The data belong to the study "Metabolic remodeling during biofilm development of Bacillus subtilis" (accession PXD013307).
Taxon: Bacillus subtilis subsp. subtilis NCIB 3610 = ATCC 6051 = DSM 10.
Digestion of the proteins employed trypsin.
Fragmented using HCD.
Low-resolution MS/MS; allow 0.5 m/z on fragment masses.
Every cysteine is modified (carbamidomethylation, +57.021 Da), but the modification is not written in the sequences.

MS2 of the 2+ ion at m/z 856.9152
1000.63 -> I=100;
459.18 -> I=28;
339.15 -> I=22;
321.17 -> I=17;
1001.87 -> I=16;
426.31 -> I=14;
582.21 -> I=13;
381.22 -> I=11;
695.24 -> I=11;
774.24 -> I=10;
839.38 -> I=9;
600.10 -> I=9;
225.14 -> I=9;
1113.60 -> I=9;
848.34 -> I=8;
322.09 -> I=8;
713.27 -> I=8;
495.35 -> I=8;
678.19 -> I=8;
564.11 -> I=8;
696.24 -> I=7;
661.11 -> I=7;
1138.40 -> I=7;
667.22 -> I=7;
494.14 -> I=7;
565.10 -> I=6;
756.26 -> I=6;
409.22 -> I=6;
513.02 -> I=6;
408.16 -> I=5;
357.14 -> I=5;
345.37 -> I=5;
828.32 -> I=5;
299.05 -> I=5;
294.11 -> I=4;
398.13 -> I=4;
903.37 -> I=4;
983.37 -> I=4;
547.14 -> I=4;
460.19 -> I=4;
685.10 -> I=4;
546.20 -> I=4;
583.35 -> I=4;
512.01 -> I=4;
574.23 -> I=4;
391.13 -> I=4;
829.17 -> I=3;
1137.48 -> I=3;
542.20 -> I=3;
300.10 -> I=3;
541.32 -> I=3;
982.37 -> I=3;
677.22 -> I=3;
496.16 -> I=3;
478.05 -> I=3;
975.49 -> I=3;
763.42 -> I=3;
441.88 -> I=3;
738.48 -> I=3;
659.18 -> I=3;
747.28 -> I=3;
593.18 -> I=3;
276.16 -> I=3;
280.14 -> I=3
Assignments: y3 = 345.37, y4 = 459.18, y5 = 574.23, y7 = 774.24, y8 = 903.37, y9 = 1000.63, y10 = 1113.60, b3 = 339.15, b4 = 426.31, b5 = 513.02, b6 = 600.10, b7 = 713.27, y9-H2O = 982.37, y9-NH3 = 983.37, b3-H2O = 321.17, b4-H2O = 408.16, b4-NH3 = 409.22, b6-H2O = 582.21, b7-H2O = 695.24, a4 = 398.13, y4 M+1 = 460.19
Putative peptide: SNHSSSIPELSDNGIR - near certain
Elemental formula: C69H113N23O28 | Monoisotopic mass: 1711.8125 Da | Bond coverage: 10 of 15 | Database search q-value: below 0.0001 | From protein: Uncharacterized carboxylesterase nap (nap, P96688) | Protein's organism: Bacillus subtilis | Observed mass: 1711.816 Da | Residues the ladder does not order: S1-H3, L10-S11, G14-R16